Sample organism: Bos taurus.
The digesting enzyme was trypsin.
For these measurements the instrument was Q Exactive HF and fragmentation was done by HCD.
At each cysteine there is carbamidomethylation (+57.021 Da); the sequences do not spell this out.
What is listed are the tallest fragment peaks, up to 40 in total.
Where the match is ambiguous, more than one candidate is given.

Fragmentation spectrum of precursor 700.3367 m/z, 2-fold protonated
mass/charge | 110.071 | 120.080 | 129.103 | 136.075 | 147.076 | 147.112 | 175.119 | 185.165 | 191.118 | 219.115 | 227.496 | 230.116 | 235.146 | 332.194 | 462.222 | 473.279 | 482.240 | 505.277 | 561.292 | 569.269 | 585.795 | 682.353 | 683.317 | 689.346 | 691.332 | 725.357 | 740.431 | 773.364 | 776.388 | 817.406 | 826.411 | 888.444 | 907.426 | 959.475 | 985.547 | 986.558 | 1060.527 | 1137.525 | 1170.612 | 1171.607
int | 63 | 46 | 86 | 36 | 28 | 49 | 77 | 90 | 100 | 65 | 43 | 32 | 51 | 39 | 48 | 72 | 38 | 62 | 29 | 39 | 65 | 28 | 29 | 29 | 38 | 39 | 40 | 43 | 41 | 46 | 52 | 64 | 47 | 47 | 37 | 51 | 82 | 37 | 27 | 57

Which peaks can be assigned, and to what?
immonium H at 110.071, immonium F at 120.080, y1-H2O+ at 129.103, immonium Y at 136.075, y1+ at 147.112, a2+ at 235.146, y9++ at 482.240, y5+ at 505.277, y11++ at 569.269, prec-H2O++ at 691.332, y7+ at 725.357, y8+ at 826.411, y11+ at 1137.525

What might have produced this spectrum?
VYSSHTGYPGGFK
Conf.: 99%
Probably co-isolated: LVQTAAQQVAEDK [z=2] - y4+ at 462.222, y6+ at 689.346, y7+ at 817.406, y8+ at 888.444, y9+ at 959.475, y10+ at 1060.527